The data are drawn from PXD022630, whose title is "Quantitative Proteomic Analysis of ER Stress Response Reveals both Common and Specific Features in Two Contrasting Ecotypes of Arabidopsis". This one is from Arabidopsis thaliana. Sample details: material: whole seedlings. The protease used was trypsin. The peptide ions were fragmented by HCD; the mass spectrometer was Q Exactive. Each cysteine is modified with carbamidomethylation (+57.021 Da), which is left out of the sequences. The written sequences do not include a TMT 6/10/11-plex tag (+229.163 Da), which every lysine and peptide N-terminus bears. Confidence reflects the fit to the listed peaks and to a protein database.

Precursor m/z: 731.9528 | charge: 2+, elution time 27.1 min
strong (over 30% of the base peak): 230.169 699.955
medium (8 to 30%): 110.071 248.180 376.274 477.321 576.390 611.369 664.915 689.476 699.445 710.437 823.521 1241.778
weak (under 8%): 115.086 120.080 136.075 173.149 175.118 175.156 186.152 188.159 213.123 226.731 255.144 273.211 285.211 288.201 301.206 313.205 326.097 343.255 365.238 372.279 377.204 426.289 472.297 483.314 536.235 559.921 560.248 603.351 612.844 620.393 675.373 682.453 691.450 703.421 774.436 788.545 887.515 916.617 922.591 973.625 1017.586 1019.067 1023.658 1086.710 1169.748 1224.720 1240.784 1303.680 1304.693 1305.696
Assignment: M(ox)LGQVLVTK
Chance of being right: 99%
Formula: C60[13C]8H121N13[15N]2O17S
Theoretical neutral mass: 1461.8995 Da
Explained intensity: 59%
Cleavages seen: 8 of 8
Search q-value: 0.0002
Residues the ladder does not order: none
Interpreted peaks:
| m/z | ion |
|---|---|
| 376.274 | y(1) |
| 477.321 | y(2) |
| 576.390 | y(3) |
| 689.476 | y(4) |
| 788.545 | y(5) |
| 916.617 | y(6) |
| 973.625 | y(7) |
| 1086.710 | y(8) |
| 377.204 | b(1) |
| 675.373 | b(4) |
| 774.436 | b(5) |
| 887.515 | b(6) |
| 426.289 | b(2)-CH4SO |
| 483.314 | b(3)-CH4SO |
| 611.369 | b(4)-CH4SO |
| 710.437 | b(5)-CH4SO |
| 823.521 | b(6)-CH4SO |
| 922.591 | b(7)-CH4SO |
| 699.955 | precursor-CH4SO 2+ |
| 230.169 | cleaved tag |